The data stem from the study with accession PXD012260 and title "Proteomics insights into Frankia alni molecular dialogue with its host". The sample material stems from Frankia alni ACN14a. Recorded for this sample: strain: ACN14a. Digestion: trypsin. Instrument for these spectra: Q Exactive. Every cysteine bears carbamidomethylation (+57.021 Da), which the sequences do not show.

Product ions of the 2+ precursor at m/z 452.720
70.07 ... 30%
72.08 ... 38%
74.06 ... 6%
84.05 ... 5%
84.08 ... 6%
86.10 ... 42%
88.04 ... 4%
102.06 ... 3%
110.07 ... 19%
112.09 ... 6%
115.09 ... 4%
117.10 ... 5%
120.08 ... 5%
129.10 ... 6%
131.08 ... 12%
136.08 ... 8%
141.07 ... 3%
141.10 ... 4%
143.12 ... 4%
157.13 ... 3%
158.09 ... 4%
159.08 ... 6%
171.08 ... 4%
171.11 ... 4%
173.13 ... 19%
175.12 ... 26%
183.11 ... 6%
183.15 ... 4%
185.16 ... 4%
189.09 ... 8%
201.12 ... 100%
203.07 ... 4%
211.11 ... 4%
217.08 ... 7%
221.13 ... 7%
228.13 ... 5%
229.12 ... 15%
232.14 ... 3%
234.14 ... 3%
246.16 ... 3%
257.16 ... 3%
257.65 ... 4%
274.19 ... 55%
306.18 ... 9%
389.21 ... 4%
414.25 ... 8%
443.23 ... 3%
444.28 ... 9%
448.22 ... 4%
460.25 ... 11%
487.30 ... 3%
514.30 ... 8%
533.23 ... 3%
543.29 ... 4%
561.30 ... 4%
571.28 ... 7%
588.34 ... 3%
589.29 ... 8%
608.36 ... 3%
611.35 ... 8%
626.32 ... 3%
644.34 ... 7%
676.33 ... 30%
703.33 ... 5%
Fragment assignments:
ion	m/z
y1 +R	175.12
y2 +V	274.19
y3 +D	389.21
y4 +A	460.25
y5 +E	589.29
y6 +S	676.33
b2 +DL	229.12
y1-17	158.09
y2-17	257.16
y4-17	443.23
y5-18	571.28
b2-18	211.11
a1	88.04
a2	201.12
int SE-28	189.09
int SE	217.08
imm. V	72.08
imm. E-18	84.05
imm. L/I	86.10
imm. E	102.06
imm. R-17	112.09
Candidates, best first:
#1 DLSEADVR, probability 99%
Share of listed intensity explained: 58%; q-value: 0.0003; Protein: RAMA domain-containing protein (FRAAL0261, Q0RU07); Residues: 227-234; Organism: Frankia alni; Precursor neutral mass: 903.425 Da